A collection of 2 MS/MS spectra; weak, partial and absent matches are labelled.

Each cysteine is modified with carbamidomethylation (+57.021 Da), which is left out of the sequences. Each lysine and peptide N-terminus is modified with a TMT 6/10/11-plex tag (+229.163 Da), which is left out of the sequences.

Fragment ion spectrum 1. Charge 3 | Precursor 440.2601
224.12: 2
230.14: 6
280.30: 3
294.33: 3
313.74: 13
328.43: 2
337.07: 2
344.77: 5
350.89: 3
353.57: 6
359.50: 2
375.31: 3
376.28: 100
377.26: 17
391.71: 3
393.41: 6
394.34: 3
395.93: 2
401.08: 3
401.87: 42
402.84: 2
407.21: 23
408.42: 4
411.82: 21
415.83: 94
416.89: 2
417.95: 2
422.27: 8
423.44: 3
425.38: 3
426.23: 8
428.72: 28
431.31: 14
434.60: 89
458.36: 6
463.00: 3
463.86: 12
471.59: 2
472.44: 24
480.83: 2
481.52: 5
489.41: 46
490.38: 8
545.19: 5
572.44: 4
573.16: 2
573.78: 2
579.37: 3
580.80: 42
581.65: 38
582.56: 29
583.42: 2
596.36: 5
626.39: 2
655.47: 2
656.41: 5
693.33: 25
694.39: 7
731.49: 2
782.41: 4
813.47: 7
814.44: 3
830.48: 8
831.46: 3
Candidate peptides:
#1 DLENEIK - 0.80
#2 none of these - 0.20
Labelled peaks: y1 = 376.28, y1 M+1 = 377.26, b5++ = 415.83, y5-H2O++ = 422.27, y5++ = 431.31, p-H2O+++ = 434.60, b2 = 458.36, b6++ or y2-NH3 = 472.44, y2 = 489.41, y2 M+1 = 490.38, b5 = 830.48, b5 M+1 = 831.46

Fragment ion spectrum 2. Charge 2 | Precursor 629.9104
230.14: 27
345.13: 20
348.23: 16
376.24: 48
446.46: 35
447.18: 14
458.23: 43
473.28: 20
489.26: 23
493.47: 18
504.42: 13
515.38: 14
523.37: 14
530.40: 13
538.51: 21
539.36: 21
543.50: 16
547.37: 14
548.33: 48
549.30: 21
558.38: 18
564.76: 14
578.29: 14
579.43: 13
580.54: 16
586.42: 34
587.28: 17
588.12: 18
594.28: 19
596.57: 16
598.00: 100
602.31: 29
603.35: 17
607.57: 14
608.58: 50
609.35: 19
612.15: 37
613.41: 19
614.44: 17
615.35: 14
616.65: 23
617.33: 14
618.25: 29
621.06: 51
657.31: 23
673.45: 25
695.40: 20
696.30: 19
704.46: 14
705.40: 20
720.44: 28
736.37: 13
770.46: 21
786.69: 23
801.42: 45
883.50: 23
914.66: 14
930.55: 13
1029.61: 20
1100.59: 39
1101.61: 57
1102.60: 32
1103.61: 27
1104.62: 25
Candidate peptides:
#1 DQLALLK - 0.50
#2 DQIALLK - 0.50
Labelled peaks (top candidate): b1 = 345.13, y1 = 376.24, y6++ = 458.23, b2 = 473.28, y2 = 489.26, a3 = 558.38, b3 = 586.42, b3 M+1 = 587.28, y3 = 602.31, p-H2O++ = 621.06, b4 = 657.31, y4 = 673.45, b5 = 770.46, b6 = 883.50, y6 = 914.66

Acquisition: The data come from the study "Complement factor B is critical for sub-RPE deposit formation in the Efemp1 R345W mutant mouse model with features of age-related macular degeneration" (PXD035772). Organism: Mus musculus. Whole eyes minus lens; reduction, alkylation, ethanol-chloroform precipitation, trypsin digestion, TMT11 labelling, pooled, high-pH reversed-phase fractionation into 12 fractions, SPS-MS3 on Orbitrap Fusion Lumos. Digestion of the proteins employed trypsin. Instrument and fragmentation method: Orbitrap Fusion Lumos, CID. Fragment m/z values are accurate only to about 0.5.